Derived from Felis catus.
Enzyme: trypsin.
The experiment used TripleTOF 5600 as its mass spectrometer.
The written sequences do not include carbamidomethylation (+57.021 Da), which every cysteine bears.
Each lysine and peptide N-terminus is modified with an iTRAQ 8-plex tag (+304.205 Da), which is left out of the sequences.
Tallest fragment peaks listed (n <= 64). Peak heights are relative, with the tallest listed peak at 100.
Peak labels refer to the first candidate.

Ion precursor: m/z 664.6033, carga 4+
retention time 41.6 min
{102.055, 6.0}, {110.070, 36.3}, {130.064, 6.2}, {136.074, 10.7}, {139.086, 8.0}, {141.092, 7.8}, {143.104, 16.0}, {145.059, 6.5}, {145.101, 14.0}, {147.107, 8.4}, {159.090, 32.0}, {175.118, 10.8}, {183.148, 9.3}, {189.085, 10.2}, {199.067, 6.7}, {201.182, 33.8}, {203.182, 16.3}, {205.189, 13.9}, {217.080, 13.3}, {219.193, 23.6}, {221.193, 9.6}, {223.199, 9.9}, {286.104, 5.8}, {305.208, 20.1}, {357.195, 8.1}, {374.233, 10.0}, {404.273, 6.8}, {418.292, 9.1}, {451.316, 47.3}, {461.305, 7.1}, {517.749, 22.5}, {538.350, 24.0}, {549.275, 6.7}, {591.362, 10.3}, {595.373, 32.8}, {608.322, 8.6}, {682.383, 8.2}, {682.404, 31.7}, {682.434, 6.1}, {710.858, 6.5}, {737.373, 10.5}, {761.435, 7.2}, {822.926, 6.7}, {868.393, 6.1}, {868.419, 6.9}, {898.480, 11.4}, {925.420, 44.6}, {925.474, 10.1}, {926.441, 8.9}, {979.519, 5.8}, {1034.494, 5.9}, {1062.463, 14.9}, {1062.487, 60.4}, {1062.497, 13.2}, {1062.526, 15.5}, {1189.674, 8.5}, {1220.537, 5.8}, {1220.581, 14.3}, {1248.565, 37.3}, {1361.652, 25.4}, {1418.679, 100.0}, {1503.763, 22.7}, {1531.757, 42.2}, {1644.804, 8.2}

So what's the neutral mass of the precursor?
2654.384 Da, found by subtracting 1.00728 from the m/z and multiplying the difference by 4.

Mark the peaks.
- E immonium, 102.055
- H immonium, 110.070
- int(SG), 145.059
- W immonium, 159.090
- int(SE), 217.080
- int(WLG), 357.195
- y(1), 451.316
- y(2), 538.350
- y(3), 595.373
- b(3), 608.322
- y(4), 682.404
- b(4), 737.373
- b(12)²⁺, 822.926
- b(5), 868.393
- y(6), 898.480
- b(6), 925.420
- a(7), 1034.494
- b(7), 1062.487
- b(8), 1248.565
- b(9), 1361.652
- b(10), 1418.679
- a(11), 1503.763
- b(11), 1531.757

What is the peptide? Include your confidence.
{"SSEEMGHWLGLLLSESGSK": "firm, 99%"}

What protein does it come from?
PH domain-containing protein (AFAP1L2, A0ABI7W395), residues 431 to 449.